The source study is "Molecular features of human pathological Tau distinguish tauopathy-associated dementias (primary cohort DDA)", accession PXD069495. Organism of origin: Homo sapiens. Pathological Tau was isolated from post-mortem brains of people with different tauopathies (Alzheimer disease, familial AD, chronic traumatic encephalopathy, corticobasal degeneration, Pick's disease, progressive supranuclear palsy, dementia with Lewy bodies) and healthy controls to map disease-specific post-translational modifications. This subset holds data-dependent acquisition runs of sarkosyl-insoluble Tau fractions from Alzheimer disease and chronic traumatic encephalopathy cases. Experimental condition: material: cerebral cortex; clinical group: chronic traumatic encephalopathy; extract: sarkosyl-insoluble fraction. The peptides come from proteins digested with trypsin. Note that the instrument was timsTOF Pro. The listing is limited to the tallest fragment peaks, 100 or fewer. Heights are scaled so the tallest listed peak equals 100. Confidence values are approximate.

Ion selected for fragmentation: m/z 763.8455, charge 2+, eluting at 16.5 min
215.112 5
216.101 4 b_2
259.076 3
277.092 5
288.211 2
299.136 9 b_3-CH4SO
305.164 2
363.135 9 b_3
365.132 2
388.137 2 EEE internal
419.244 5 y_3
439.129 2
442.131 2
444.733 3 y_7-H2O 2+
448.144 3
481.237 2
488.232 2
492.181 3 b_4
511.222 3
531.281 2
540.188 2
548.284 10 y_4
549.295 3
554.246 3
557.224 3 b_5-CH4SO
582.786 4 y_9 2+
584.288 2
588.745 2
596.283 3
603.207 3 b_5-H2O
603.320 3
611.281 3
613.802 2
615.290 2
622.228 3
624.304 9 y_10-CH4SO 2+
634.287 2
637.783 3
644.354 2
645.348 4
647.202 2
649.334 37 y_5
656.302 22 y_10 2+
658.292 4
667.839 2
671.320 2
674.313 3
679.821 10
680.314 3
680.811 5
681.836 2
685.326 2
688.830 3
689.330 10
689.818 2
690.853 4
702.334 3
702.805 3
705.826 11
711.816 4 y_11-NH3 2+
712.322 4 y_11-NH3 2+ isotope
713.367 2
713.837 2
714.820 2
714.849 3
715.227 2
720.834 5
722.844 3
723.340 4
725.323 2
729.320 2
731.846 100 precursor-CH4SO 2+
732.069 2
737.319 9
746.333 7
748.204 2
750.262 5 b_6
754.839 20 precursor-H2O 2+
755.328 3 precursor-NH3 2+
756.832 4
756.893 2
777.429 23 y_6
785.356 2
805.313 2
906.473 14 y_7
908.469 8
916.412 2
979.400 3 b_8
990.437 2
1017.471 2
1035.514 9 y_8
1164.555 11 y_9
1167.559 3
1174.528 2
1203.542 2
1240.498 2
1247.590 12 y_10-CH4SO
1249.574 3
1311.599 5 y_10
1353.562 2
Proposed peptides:
- SQM[Oxidation]EEEKTEMIR [very strong, 99%]
PTMs: oxidation on M3 | Molecular formula: C60H103N17O25S2 | Precursor mass error: +0.8 ppm | Matched intensity: 59% | Bond coverage: 8 of 11 | Protein's organism: Homo sapiens | Precursor neutral mass: 1525.676 Da | Order not shown by the fragments: S1-Q2, M10-R12